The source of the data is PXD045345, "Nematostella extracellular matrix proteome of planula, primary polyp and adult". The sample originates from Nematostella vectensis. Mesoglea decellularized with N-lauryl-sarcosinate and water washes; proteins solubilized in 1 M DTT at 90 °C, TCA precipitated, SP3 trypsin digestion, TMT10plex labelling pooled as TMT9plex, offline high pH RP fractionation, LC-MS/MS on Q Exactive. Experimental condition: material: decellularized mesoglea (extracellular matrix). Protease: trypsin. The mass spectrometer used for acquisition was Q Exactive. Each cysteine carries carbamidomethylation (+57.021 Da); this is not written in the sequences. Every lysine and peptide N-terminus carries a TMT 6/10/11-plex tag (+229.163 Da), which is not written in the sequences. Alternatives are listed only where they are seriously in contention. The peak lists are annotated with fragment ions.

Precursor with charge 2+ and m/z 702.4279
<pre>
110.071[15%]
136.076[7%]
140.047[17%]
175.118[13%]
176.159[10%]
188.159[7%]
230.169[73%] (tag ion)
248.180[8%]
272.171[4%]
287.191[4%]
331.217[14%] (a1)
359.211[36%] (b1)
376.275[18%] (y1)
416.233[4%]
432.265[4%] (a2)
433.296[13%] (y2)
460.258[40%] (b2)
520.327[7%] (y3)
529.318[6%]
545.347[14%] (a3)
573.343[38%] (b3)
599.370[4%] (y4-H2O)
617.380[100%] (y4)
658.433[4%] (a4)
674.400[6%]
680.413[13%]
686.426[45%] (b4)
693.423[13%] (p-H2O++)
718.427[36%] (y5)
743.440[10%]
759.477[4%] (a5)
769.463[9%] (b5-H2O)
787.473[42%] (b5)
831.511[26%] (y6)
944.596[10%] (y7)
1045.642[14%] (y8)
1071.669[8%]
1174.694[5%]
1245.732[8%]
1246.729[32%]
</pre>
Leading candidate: ETILTPSGK 99%
Modified residues: only the fixed ones | Elemental formula: C57[13C]8H112N12[15N]2O19 | Share of listed intensity explained: 76% | Backbone bonds with an ion: 8 of 8 | Species: Nematostella vectensis | Precursor neutral mass: 1402.841 Da | Order not fixed by the main ion series: none